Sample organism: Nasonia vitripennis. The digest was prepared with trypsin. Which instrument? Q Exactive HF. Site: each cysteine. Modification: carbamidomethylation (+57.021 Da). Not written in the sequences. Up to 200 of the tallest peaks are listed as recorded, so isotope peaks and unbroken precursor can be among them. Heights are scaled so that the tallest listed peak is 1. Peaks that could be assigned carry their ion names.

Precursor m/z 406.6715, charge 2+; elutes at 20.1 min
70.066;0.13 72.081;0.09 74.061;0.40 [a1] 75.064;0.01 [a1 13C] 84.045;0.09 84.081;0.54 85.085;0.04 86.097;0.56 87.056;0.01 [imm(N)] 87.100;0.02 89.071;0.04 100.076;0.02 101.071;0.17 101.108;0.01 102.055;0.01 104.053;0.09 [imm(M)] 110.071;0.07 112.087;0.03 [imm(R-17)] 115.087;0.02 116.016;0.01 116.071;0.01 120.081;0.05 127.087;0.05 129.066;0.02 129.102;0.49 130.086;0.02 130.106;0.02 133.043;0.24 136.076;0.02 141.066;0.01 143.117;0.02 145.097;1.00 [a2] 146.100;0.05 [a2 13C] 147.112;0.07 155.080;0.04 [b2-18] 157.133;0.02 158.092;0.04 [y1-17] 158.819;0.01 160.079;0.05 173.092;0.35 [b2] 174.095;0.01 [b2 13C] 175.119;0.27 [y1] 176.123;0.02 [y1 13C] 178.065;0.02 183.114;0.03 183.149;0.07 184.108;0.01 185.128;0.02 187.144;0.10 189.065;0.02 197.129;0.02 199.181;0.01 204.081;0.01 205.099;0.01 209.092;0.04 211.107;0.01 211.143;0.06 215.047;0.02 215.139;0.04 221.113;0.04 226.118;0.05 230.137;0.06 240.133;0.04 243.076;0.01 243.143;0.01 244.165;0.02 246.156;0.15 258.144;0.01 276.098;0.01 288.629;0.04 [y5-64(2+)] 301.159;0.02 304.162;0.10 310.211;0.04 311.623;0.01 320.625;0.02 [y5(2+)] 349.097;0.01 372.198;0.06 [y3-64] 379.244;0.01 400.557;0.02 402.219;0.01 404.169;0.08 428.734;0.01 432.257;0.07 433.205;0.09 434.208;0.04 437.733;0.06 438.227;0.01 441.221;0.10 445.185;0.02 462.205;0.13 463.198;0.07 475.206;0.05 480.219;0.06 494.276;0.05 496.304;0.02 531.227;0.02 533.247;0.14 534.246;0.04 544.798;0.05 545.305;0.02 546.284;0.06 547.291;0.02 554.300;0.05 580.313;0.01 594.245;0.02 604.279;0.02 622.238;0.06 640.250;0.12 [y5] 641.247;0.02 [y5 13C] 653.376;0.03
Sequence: TAGM[+15.9949]NM[+15.9949]R (40%)